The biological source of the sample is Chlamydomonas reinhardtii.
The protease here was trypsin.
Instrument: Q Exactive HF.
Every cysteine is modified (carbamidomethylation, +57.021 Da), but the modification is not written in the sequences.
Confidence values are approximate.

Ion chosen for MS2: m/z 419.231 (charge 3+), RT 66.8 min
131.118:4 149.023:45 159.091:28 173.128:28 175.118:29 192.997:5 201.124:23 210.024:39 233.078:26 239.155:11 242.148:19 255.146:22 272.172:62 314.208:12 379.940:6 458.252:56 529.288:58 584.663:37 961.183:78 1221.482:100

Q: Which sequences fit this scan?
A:
- SLLQLGDAWPR (prob. 99%)

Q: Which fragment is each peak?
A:
m/z 159.091: W immonium
m/z 173.128: a2
m/z 175.118: y1
m/z 201.124: b2
m/z 242.148: int. LQ
m/z 255.146: y2-NH3
m/z 272.172: y2
m/z 314.208: b3
m/z 458.252: y3
m/z 529.288: y4

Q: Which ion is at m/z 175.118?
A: The identity of the m/z 175.118 peak is y1: the last residue (R), charge 1+.

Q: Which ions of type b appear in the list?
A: b2 and b3.